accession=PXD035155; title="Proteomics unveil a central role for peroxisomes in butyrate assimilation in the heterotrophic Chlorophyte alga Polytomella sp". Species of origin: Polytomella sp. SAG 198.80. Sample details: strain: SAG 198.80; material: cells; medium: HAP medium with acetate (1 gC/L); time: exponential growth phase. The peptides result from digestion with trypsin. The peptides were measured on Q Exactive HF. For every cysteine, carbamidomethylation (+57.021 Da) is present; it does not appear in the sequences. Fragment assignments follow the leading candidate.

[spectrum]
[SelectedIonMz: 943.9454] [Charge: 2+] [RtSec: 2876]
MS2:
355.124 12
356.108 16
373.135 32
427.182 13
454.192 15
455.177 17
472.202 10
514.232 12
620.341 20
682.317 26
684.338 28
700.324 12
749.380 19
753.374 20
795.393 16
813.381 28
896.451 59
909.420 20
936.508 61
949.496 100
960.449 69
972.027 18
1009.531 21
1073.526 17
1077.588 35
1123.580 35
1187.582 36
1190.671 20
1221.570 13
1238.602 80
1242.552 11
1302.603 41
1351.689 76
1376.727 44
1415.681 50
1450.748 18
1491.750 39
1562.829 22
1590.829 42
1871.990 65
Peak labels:
y6 684.338
y7 +E 813.381
y8 +F 960.449
y9 +I 1073.526
y10 +N 1187.582
y11 +D 1302.603
y12 +L 1415.681
b3 +QDE 373.135
b4 +V 472.202
y6-CH4SO 620.341
y7-CH4SO 749.380
y8-CH4SO 896.451
y9-CH4SO 1009.531
y10-CH4SO 1123.580
y11-CH4SO 1238.602
y12-CH4SO 1351.689
y13-CH4SO 1450.748
b3-H2O 355.124
b3-NH3 356.108
b4-H2O 454.192
b4-NH3 455.177
b11-H2O 1242.552
First choice: QDEVLDNIFEGYM[+15.9949]AVK
Confidence: 0.99
Molecular formula: C83H127N19O29S; Monoisotopic mass: 1885.8768 Da; Share of listed intensity explained: 55%; Bonds covered: 8 of 15; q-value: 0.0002; From protein: Phosphate acetyltransferase (PPAR00522_LOCUS16379, A0A7S0VCB8); Residues: 108-123; Observed mass: 1885.876 Da; Order not shown by the fragments: Q1-E3, G11-K16